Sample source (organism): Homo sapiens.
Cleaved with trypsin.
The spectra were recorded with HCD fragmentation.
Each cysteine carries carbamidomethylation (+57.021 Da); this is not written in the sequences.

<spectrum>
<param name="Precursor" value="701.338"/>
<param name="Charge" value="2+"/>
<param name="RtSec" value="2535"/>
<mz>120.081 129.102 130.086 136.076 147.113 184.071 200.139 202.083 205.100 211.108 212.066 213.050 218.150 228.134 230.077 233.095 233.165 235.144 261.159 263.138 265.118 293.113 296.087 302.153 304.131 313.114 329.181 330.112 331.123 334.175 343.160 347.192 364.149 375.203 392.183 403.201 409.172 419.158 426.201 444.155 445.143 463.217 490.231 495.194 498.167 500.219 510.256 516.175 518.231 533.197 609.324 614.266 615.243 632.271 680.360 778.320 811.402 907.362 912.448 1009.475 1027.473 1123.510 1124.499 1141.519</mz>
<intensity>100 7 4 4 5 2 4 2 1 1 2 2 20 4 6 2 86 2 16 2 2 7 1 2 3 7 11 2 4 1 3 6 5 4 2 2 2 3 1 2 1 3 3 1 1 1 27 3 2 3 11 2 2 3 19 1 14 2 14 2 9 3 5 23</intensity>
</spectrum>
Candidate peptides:
1) FLNDTMAVYEAK - 99%
Modifications: none
Calculated monoisotopic mass: 1400.6646 Da
Explained intensity: 92%
Bonds covered: 10 of 11
Source protein: Kallistatin (SERPINA4, P29622)
Position in protein: 155-166
Protein's organism: Homo sapiens
Observed mass: 1400.661 Da
Annotation:
  120.081 immonium F
  129.102 y1-H2O
  130.086 y1-NH3
  136.076 immonium Y
  147.113 y1
  200.139 y2-H2O
  202.083 internal ND-CO
  205.100 internal TM-CO
  218.150 y2
  228.134 internal LN
  230.077 internal ND
  233.095 internal TM
  233.165 a2
  235.144 internal VY-CO
  261.159 b2
  263.138 internal VY
  265.118 internal YE-CO
  293.113 internal YE
  302.153 internal MAV
  304.131 internal TMA
  313.114 internal NDT-H2O
  329.181 y3-H2O
  331.123 internal NDT
  334.175 internal AVY
  343.160 internal LND
  347.192 y3
  364.149 internal YEA
  375.203 b3
  392.183 internal VYE
  403.201 internal TMAV
  419.158 internal DTMA
  463.217 internal AVYE
  490.231 b4
  510.256 y4
  609.324 y5
  680.360 y6
  811.402 y7
  912.448 y8
  1027.473 y9
  1123.510 y10-H2O
  1124.499 y10-NH3
  1141.519 y10